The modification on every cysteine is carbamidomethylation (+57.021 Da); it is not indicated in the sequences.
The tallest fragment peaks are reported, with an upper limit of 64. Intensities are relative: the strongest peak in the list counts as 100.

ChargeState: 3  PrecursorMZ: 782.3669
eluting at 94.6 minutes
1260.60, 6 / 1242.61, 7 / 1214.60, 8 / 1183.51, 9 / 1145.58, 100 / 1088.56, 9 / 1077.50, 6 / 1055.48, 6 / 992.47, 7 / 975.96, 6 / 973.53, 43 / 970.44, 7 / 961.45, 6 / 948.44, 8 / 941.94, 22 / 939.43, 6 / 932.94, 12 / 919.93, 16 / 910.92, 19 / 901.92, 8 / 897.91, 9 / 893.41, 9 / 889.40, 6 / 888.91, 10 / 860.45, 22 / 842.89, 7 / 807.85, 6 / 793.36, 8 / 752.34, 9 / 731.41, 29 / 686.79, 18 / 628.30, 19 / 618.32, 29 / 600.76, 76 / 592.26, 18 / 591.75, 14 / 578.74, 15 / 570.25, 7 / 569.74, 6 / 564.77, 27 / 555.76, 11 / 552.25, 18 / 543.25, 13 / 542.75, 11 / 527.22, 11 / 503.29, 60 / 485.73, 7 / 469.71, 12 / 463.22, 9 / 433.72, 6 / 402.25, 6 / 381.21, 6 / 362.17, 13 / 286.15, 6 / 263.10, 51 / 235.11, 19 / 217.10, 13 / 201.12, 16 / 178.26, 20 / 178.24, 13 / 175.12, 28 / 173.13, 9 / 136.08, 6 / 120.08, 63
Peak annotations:
  175.12 y1
  402.25 y3
  503.29 y4
  618.32 y5
  731.41 y6
  860.45 y7
  973.53 y8
  1088.56 y9
  1145.58 y10
  793.36 y14^2
  842.89 y15^2
  893.41 y16^2
  941.94 y17^2
  992.47 y18^2
  263.10 b2
  362.17 b3
  463.22 b4
  286.15 y2-17
  932.94 y17-18^2
  235.11 a2
  173.13 int(VT-28)
  201.12 int(VT)
  120.08 Imm-F
Putative IDs: {"FDVTPTVTVSDGDLEIDTVQR + a calcium ion in place of two protons (+37.947 Da) (site open)": 0.90}
Protein: Copper amine oxidase-like protein (Moth_2343, Q2RG10); Location: 525-545; Precursor neutral mass: 2344.079 Da

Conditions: This one is from Moorella thermoacetica ATCC 39073. Proteomics of the Moorella thermoacetica-CdS photosynthetic biohybrid system, aiming to clarify electron transport, CO2 fixation and energy production. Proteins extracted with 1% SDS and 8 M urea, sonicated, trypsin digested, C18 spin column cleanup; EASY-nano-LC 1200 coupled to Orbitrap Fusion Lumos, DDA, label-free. The enzyme used for digestion was trypsin. Fragment spectra were generated by HCD and measured on Orbitrap Fusion Lumos.